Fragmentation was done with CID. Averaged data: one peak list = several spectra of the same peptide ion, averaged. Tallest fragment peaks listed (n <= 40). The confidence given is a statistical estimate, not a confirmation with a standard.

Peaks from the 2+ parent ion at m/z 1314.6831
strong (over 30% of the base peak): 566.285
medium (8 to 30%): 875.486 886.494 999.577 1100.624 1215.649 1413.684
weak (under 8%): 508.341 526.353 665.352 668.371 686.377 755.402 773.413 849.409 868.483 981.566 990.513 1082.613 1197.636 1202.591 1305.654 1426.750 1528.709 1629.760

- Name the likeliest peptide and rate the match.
  1) VLLSIC(+57.02)SLLTDPNPDDPLVPEIAH (very high)

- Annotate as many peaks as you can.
  b5-H2O 508.341, b5 526.353, y5 566.285, y6 665.352, b6-H2O 668.371, b6 686.377, b7-H2O 755.402, b7 773.413, b8-H2O 868.483, y8 875.486, b8 886.494, b9-H2O 981.566, y9 990.513, b9 999.577, b10-H2O 1082.613, b10 1100.624, b11-H2O 1197.636, y11 1202.591, b11 1215.649, p-H2O^2+ 1305.654, y13 1413.684, b13 1426.750, y14 1528.709, y15 1629.760

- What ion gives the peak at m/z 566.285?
  The peak at m/z 566.285 is y5: the last 5 residues (PEIAH), charge 1+.

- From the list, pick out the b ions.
  b5, b6, b7, b8, b9, b10, b11 and b13.